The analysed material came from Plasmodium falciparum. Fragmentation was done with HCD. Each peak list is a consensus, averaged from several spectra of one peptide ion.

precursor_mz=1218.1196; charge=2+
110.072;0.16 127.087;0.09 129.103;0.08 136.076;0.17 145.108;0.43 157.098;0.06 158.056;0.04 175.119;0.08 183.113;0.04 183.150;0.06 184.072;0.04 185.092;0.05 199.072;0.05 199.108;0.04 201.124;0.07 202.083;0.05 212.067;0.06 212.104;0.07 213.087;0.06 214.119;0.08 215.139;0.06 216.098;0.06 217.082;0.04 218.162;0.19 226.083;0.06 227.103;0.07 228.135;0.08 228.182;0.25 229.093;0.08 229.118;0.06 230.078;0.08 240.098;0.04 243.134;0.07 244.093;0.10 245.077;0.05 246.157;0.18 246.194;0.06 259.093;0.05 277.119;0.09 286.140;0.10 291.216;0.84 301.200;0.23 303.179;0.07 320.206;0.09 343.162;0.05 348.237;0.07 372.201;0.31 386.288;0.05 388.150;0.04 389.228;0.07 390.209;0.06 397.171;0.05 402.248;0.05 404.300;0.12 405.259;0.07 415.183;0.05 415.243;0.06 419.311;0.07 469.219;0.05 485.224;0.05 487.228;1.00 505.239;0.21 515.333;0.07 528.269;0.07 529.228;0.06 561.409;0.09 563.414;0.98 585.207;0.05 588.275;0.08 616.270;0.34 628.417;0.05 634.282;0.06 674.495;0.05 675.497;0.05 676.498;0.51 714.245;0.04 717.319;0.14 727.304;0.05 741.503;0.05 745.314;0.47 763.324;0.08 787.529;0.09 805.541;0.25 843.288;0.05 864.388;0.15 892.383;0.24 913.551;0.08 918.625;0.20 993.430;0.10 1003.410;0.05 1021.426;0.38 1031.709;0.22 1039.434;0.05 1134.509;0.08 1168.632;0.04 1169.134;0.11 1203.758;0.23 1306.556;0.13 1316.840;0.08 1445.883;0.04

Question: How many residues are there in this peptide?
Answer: Its length is 17 residues.

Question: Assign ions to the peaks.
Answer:
487.23	b4-98
563.41	y2
291.22	y1
676.50	y3
745.31	b6-98
145.11	whole tag
1021.43	b8-98
616.27	b5-98
372.20	b3-98
805.54	y4
892.38	b7-98
1203.76	y8
1031.71	y6
918.63	y5
218.16	a1
246.16	b1
1306.56	b11-98
1169.13	p-98^2
286.14	internal IGD
277.12	internal EF
787.53	y4-18
1316.84	y9
1134.51	b9-98
201.12	internal DI-28
515.33	internal EIK(+144.10)
303.18	b2
243.13	internal EI
215.14	internal EI-28
390.21	internal FEI
229.12	internal DI
585.21	b4
259.09	internal EE
843.29	b6
245.08	internal DE
415.18	internal EIGD
628.42	internal LEIK(+144.10)
386.29	internal IK(+144.10)
1445.88	y10
217.08	internal DE-28
714.25	b5

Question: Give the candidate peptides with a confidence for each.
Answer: (+144.10)-TGS(+79.97)DEEFEIGDILEIK(+144.10)K(+144.10) [99%]

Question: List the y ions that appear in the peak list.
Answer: y1, y2, y3, y4, y5, y6, y8, y9 and y10.